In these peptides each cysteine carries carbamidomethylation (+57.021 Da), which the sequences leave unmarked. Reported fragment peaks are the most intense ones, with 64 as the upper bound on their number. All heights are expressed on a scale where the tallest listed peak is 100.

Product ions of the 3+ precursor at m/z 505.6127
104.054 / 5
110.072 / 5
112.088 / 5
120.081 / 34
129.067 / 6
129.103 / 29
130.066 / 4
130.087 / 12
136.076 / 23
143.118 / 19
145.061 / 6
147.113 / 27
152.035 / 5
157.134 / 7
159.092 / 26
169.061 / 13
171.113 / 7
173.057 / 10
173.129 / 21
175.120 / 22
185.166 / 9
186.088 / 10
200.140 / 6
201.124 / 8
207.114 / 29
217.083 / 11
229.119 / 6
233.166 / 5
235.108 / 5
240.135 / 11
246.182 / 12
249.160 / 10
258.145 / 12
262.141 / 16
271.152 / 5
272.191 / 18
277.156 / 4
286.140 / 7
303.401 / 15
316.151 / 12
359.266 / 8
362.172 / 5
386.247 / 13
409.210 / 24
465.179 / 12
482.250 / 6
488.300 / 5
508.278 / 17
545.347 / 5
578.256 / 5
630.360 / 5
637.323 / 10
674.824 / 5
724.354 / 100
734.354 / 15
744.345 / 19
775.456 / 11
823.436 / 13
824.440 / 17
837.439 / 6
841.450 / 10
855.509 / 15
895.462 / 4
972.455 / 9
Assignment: RNPNFDLDVLRR
Confidence: 90%
Modifications: none | Mass error: +3.2 ppm | Share of listed intensity explained: 16% | Backbone bonds with an ion: 5 of 11 | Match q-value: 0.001 | Protein match: Large ribosomal subunit protein uL29m (mRpL47, Q8T3V6) | Observed mass: 1513.816 Da
Peak annotations: 112.088 [immonium R-NH3], 120.081 [immonium F], 175.120 [y1], 271.152 [b2], 272.191 [y4++], 386.247 [y6++], 482.250 [b4], 744.345 [b6], 972.455 [b8]
Apparently also in the isolation window: DGISEVFDK, 2+, precursor 505.25. Ions: 147.113 [y1], 173.057 [b2], 262.141 [y2], 286.140 [b3], 409.210 [y3], 508.278 [y4], 637.323 [y5], 724.354 [y6], 837.439 [y7]

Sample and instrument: Derived from Drosophila melanogaster. Digestion protease: trypsin. Fragment ions were generated by HCD.